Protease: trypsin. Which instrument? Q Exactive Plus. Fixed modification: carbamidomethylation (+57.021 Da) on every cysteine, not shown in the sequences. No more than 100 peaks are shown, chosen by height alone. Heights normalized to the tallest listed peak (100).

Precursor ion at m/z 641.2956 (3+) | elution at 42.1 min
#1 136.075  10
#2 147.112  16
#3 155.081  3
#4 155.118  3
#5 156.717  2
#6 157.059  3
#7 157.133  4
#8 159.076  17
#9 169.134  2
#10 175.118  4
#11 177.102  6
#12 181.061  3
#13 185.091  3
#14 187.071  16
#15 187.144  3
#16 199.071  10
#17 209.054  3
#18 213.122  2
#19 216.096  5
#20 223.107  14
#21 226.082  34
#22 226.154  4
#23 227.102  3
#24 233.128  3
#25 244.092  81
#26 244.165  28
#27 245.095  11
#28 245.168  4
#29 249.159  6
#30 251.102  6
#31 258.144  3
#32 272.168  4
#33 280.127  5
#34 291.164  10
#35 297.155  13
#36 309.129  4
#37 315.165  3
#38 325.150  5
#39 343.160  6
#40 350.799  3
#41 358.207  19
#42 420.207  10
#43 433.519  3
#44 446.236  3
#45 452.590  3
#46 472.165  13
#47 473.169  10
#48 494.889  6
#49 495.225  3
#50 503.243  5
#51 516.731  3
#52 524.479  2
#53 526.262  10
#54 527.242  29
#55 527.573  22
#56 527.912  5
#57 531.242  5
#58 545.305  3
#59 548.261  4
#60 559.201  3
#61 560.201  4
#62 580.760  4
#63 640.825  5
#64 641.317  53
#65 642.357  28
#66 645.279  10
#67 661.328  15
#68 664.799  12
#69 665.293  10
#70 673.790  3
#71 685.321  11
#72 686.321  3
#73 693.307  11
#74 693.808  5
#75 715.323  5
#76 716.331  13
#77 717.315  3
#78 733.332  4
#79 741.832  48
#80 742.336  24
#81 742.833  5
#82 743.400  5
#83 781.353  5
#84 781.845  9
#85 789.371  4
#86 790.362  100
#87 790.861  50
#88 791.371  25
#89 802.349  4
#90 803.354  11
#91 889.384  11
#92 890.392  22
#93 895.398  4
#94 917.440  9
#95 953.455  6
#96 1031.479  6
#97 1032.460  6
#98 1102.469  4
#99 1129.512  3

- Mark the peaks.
  y1+ = 147.11; PG internal = 155.08; a2+ = 216.10; b2-H2O+ = 226.08; PE internal = 227.10; b2+ = 244.09; b2+ isotope = 245.10; y3+ = 291.16; a3+ = 315.17; b3-H2O+ = 325.15; b3+ = 343.16; y4+ = 420.21; y15+++ = 527.24; y15+++ isotope = 527.57; y15+++ 2nd isotope = 527.91; y5-NH3+ = 531.24; y5+ = 548.26; y12++ = 664.80; y6+ = 685.32; y6+ isotope = 686.32; y13++ = 693.31; y13++ isotope = 693.81; y14++ = 741.83; y14++ isotope = 742.34; y14++ 2nd isotope = 742.83; y15-H2O++ = 781.35; y15-NH3++ = 781.85; y15++ = 790.36; y15++ isotope = 790.86; b8-NH3+ = 803.35

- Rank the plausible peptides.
  ENVPPGPEACSVHQEGSK, probability 99%
Likely also present: DAGFSSPDGSDPK, 2+, precursor 640.28. Ions: b2+ = 187.07; y2+ = 244.17; y5+ = 503.24; y7+ = 715.32; y8+ = 802.35; y9+ = 889.38